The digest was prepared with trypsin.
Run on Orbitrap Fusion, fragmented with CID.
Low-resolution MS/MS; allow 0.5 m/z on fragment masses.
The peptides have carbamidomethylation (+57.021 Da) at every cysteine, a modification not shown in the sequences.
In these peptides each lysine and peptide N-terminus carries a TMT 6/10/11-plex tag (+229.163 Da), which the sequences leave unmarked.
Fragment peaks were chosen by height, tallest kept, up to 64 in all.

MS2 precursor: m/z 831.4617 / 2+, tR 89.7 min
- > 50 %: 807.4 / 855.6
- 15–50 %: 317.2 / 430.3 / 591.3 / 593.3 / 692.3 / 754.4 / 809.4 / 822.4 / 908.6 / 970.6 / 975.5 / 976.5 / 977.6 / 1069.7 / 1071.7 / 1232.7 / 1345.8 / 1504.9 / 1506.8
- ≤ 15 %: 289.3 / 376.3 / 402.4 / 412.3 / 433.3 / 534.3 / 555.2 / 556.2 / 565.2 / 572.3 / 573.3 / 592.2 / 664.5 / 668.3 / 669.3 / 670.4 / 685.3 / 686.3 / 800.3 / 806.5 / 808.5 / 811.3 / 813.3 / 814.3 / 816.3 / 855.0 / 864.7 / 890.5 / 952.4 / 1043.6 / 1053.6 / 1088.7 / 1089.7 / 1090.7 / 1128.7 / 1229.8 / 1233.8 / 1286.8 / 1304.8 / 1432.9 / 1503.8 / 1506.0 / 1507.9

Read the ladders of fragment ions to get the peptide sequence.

Since the precursor at m/z 831.4617 has charge 2+, its neutral mass is 1660.909 Da.

For the y series, read from the C-terminus and start from water plus a proton (19.018):
y1 376.3: +357.3 = K(+229.16)
y2 433.3: +57.0 = G
y3 534.3: +101.0 = T
y4 591.3: +57.0 = G
y5 754.4: +163.1 = Y
y6 855.6: +101.2 = T
y7 970.6: +115.0 = D
y8 1069.7: +99.1 = V
y9 1232.7: +163.0 = Y
y10 1345.8: +113.1 = L/I
Interval from the last y ion to the full peptide (MH+): 316.1 = S with the terminal +229.16

Stepping through the b ions from the N-terminus, beginning from a proton (1.007):
b1 317.2: +316.2 = S with the terminal +229.16
b2 430.3: +113.1 = L/I
b3 593.3: +163.0 = Y
b4 692.3: +99.0 = V
b5 807.4: +115.1 = D
b6 908.6: +101.2 = T
b7 1071.7: +163.1 = Y
b8 1128.7: +57.0 = G
b9 1229.8: +101.1 = T
b10 1286.8: +57.0 = G
From the final b ion to the full peptide (MH+, water subtracted): 357.1 = K(+229.16)

The matched sequence, SIYVDTYGTGK, has a theoretical mass of 1660.908 Da. Telling L from I takes more than these masses.

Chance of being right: 0.99
Fragment assignments:
| m/z | ion |
|---|---|
| 807.4 | b5 |
| 855.6 | y6 |
| 822.4 | precursor-18^2+ |
| 970.6 | y7 |
| 593.3 | b3 |
| 1232.7 | y9 |
| 591.3 | y4 |
| 1069.7 | y8 |
| 692.3 | b4 |
| 754.4 | y5 |
| 430.3 | b2 |
| 317.2 | b1 |
| 1345.8 | y10 |
| 1071.7 | b7 |
| 908.6 | b6 |
| 433.3 | y2 |
| 402.4 | a2 |
| 1053.6 | b7-18 |
| 534.3 | y3 |
| 376.3 | y1 |
| 808.5 | b5 13C |
| 1229.8 | b9 |
| 1128.7 | b8 |
| 664.5 | a4 |
| 573.3 | y4-18 |
| 1043.6 | a7 |
| 592.2 | y4 13C |
| 1233.8 | y9 13C |
| 289.3 | a1 |
| 412.3 | b2-18 |
| 890.5 | b6-18 |
| 1286.8 | b10 |